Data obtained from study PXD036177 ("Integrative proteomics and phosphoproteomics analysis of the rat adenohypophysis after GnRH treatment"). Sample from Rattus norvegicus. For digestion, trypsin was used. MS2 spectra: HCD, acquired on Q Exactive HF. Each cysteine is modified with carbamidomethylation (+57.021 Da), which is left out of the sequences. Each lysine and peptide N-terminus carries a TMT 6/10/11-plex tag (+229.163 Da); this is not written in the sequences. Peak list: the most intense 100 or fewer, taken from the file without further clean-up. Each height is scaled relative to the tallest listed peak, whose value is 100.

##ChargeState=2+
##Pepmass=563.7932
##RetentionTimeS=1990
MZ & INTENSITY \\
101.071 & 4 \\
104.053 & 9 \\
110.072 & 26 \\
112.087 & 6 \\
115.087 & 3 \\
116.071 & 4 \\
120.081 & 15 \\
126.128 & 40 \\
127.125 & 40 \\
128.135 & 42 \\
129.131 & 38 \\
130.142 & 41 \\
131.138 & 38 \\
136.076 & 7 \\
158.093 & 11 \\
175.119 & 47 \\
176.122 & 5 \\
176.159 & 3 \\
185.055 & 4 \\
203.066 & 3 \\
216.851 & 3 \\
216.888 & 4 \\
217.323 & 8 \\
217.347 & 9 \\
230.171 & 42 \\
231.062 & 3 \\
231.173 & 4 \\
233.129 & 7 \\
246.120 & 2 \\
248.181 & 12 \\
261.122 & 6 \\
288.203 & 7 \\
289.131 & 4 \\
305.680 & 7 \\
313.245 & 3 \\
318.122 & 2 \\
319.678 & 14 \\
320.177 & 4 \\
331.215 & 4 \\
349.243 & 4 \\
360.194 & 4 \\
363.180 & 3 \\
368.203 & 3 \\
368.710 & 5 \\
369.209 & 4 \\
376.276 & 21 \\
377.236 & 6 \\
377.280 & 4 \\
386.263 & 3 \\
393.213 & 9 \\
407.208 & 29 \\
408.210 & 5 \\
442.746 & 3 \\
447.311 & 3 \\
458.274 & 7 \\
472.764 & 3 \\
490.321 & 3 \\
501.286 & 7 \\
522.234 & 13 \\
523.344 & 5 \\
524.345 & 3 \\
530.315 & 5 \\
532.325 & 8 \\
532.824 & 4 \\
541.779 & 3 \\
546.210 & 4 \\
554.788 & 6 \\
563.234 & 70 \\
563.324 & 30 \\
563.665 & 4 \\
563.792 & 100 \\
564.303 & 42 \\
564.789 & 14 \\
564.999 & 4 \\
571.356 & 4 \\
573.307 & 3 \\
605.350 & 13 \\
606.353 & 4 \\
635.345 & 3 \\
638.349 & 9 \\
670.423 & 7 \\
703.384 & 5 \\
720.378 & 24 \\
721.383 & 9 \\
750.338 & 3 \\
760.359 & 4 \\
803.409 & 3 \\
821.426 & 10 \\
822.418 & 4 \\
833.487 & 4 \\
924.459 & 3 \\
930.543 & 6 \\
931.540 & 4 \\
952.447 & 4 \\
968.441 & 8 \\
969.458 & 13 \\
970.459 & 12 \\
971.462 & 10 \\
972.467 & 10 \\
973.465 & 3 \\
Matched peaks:
y1: 175.119
y3: 407.208
y4: 522.234
y6: 750.338
b1: 377.236
b2: 490.321
b3: 605.350
b4: 720.378
b5: 821.426
y1-NH3: 158.093
y2-NH3: 289.131
b5-H2O: 803.409
a1: 349.243
precursor-H2O²⁺: 554.788
precursor²⁺: 563.792
M immonium: 104.053
R-NH3 immonium: 112.087
F immonium: 120.081
whole tag: 230.171
reporter: 126.128
reporter: 127.125
reporter: 128.135
reporter: 129.131
reporter: 130.142
reporter: 131.138
y1+i: 176.122
whole tag+i: 231.173
y3+i: 408.210
b3+i: 606.353
b4+i: 721.383
Suggested sequence: FIDDTMR (almost certain)
Elemental formula: C46[13C]4H80N11[15N]O15S
Monoisotopic mass: 1125.5691 Da
Precursor mass error: +2.4 ppm
Share of listed intensity explained: 53%
Bonds covered: 6 of 6
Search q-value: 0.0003
Protein match: 1-phosphatidylinositol 4,5-bisphosphate phosphodiesterase gamma-2 (Plcg2, P24135)
Protein positions: 272-278
Organism: Rattus norvegicus